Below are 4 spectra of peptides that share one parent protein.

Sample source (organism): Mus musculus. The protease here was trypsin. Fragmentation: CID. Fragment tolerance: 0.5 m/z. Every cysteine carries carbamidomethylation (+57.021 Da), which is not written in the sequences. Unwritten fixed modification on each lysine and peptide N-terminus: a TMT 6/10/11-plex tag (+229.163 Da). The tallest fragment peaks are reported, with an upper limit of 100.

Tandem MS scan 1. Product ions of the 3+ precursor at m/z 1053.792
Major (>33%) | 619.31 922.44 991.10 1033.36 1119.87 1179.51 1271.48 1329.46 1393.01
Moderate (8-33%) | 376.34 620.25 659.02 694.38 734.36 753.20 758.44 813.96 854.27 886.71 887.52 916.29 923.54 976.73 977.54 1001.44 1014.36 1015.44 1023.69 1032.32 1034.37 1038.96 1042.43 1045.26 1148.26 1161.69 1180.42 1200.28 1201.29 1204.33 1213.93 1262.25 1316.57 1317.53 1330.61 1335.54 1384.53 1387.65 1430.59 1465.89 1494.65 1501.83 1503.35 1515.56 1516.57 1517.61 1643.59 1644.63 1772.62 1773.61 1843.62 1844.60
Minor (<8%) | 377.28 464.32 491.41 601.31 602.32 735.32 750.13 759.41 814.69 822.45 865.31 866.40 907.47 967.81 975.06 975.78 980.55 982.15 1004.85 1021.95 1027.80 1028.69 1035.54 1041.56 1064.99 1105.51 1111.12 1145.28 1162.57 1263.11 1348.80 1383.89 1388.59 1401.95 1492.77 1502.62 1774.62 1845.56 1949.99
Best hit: AYCETCWEWQEAHEQGMDQDK (confidence 99%)
Marked peaks: 376.34: y1, 377.28: y1+i, 464.32: b2, 601.31: y3-H2O, 602.32: y3-NH3, 619.31: y3, 620.25: y3+i, 659.02: y9(2+), 694.38: y10(2+), 734.36: y4, 753.20: b4, 822.45: b10(2+), 854.27: b5, 865.31: y5, 886.71: b11(2+), 916.29: y13(2+), 922.44: y6, 923.54: y6+i, 980.55: y14(2+), 991.10: b13(2+), 1014.36: b6, 1015.44: b6+i, 1119.87: b15(2+), 1148.26: b16(2+), 1179.51: y8, 1180.42: y8+i, 1204.33: y17(2+) or b17-H2O(2+), 1213.93: b17(2+), 1271.48: b18(2+), 1316.57: y9, 1317.53: y9+i, 1329.46: b8, 1330.61: b8+i, 1348.80: y19(2+), 1387.65: y10, 1388.59: y10+i, 1393.01: b20(2+), 1515.56: b9, 1516.57: y11, 1517.61: y11+i, 1643.59: b10, 1644.63: y12, 1772.62: b11, 1773.61: b11+i, 1843.62: b12, 1844.60: b12+i

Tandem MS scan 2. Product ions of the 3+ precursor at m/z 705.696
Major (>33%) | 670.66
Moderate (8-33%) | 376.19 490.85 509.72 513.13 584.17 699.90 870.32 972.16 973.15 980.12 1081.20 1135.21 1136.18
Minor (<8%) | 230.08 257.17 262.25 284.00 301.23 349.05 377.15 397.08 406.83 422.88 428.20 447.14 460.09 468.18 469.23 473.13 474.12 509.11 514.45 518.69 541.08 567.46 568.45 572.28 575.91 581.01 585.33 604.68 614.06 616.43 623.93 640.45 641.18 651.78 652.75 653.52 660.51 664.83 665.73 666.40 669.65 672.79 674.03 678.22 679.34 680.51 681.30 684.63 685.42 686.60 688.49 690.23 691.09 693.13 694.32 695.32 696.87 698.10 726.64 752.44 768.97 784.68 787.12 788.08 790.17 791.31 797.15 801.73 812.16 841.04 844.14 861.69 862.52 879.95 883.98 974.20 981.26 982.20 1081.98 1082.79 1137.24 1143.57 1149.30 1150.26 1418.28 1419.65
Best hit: FCSYGQYPADLAHK (confidence 99%)
Marked peaks: 376.19: y1, 490.85: y7(2+), 513.13: y2, 572.28: y8(2+), 584.17: y3, 585.33: y3+i, 664.83: y10(2+), 699.90: precursor-H2O(3+), 787.12: b4, 801.73: b12(2+), 870.32: b13(2+) or y13(2+), 972.16: b6, 973.15: b6+i, 980.12: y7, 981.26: y7+i, 1135.21: b7, 1418.28: b10

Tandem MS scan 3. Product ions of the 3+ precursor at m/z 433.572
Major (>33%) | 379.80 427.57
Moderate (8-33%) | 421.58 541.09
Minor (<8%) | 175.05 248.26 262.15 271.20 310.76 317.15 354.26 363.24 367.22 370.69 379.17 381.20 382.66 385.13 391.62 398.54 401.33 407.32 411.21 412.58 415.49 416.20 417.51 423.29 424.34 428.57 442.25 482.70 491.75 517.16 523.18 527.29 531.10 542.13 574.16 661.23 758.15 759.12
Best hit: HSSPSGTVAAR (confidence 99%)
Marked peaks: 271.20: b3(2+), 317.15: y3, 363.24: b5(2+), 379.80: y8(2+), 416.20: y4, 427.57: precursor-H2O(3+), 442.25: b7(2+), 491.75: b8(2+), 517.16: y5, 523.18: b3-H2O, 541.09: b3, 542.13: b3+i, 574.16: y6, 661.23: y7, 758.15: y8, 759.12: y8+i

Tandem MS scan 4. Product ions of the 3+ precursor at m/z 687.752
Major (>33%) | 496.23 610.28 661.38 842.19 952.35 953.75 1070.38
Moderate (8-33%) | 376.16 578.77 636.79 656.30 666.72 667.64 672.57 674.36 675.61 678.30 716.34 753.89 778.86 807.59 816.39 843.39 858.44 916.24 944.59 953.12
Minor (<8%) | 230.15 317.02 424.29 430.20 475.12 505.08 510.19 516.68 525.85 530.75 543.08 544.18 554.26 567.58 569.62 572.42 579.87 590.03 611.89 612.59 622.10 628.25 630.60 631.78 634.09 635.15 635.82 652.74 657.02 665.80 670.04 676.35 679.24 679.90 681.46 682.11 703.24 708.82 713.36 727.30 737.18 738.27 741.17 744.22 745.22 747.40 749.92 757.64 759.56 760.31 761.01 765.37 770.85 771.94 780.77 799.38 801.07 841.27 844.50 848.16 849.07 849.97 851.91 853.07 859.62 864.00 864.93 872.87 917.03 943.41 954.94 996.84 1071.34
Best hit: SLLLADLDKEEK (confidence 99%)
Marked peaks: 317.02: b1, 376.16: y1, 430.20: b2, 496.23: y4(2+), 505.08: y2, 610.28: y6(2+), 656.30: b4, 667.64: y7(2+), 727.30: b5, 778.86: b10(2+), 807.59: y10-H2O(2+), 816.39: y10(2+), 842.19: b6, 1070.38: b8, 1071.34: b8+i

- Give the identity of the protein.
  Adenomatous polyposis coli protein (Apc, Q61315).